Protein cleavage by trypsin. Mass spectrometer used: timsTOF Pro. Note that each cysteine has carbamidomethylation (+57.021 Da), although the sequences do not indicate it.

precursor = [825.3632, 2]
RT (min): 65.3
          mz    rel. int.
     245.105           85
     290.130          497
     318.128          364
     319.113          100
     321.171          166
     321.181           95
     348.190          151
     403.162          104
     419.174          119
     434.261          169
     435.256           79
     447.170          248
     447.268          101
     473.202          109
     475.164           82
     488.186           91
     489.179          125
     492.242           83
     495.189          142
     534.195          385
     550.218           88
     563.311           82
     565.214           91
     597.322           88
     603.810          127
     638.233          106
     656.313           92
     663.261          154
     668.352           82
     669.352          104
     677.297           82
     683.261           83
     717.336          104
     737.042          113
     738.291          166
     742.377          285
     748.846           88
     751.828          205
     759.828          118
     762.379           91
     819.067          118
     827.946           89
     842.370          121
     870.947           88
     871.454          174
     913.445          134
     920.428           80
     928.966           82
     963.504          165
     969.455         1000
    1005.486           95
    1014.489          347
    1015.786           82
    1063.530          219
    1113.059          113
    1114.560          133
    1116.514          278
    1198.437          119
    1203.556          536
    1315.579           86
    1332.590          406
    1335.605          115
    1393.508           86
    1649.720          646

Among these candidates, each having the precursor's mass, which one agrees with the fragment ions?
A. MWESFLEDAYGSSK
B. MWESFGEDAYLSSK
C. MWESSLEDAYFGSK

Chosen: B (MWESFGEDAYLSSK).

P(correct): 99%
Fragment ions: 969.455 is y9 | 1649.720 is precursor | 1203.556 is y11 | 290.130 is a2 | 1332.590 is y12 | 534.195 is b4 | 318.128 is b2 | 1116.514 is y10 | 447.170 is b3 | 434.261 is y4 | 738.291 is b6 | 663.261 is b5-H2O | 348.190 is int. AYL | 419.174 is a3 | 1198.437 is b10-H2O | 759.828 is y13²⁺ | 403.162 is int. WES | 321.181 is y3 | 597.322 is y5 | 1315.579 is y12-NH3 | 668.352 is y6